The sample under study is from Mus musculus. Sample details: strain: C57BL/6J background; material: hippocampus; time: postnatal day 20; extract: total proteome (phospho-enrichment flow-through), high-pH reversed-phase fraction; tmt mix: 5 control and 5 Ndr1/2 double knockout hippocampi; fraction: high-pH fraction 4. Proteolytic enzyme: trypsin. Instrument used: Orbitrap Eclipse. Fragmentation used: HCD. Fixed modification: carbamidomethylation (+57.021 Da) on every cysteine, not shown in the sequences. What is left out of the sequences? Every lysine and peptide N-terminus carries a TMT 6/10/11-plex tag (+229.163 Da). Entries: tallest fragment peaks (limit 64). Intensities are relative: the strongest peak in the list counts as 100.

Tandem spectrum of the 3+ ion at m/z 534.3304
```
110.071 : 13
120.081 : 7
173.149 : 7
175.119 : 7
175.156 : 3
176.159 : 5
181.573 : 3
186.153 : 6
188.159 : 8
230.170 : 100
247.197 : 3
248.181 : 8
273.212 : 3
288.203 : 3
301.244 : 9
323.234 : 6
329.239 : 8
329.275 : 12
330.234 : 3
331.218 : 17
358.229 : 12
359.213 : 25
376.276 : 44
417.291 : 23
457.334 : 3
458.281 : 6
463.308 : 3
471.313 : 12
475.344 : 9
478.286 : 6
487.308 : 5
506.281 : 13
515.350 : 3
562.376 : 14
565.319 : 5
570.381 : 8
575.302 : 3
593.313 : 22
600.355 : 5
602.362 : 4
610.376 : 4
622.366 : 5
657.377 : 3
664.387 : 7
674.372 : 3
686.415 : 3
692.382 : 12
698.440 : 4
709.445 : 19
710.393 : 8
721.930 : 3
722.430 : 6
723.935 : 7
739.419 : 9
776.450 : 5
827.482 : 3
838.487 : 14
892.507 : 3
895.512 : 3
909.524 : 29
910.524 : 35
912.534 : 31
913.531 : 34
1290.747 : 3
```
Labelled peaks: y1 +K at 376.276 | y3++ +LR at 323.234 | b1 +Q at 358.229 | b2 +L at 471.313 | b3 +V at 570.381 | b4 +Q at 698.440 | b5 +E at 827.482 | y2-NH3 at 515.350 | a1 at 330.234 | tag ion at 230.170
Proposed sequence: QLVQEELRK
Est. probability: 90%
Modified residues: only the fixed ones | Molecular formula: C65[13C]8H127N17[15N]2O20 | Error: -1.3 ppm | Cleavages seen: 7 of 8 | Protein's organism: Mus musculus | Residues whose order the peaks leave open: L7-R8